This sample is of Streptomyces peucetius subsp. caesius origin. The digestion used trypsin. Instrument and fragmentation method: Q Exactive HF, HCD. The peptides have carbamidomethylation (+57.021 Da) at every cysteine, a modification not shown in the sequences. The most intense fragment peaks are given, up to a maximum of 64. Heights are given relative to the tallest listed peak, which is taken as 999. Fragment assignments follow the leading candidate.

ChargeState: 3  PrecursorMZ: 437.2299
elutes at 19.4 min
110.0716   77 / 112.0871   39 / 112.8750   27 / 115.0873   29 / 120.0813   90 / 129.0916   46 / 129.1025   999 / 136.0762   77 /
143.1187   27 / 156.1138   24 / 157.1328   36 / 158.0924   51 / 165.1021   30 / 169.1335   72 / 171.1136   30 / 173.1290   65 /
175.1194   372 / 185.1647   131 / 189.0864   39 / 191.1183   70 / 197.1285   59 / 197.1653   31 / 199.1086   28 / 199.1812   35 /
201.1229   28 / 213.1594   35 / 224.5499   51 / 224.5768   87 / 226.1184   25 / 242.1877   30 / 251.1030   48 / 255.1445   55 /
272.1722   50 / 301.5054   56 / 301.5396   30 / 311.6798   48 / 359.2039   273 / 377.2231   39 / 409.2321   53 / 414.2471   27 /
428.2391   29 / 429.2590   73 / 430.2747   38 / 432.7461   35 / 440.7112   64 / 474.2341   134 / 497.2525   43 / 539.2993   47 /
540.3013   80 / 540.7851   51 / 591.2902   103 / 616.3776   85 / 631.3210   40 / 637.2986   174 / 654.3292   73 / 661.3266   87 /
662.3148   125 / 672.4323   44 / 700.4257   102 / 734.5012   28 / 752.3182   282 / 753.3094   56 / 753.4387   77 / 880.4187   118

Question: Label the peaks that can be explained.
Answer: 112.0871 -> immonium R-NH3 | 136.0762 -> immonium Y | 158.0924 -> y1-NH3 | 175.1194 -> y1 | 255.1445 -> y2-NH3 | 272.1722 -> y2 | 359.2039 -> y3 | 440.7112 -> y7²⁺ | 474.2341 -> y4 | 497.2525 -> y8²⁺ | 591.2902 -> y10²⁺ | 637.2986 -> y5 | 752.3182 -> y6 | 880.4187 -> y7

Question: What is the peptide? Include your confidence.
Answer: KTSLKDYDSPR, 99%

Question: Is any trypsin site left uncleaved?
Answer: n = 2; after K1 and K5.

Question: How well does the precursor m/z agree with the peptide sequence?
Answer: Theory gives m/z 437.2297; the error is then +0.4 ppm.

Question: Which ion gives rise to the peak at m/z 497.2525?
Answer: m/z 497.2525 is identified as y8²⁺, representing the last 8 residues (LKDYDSPR), charge 2+.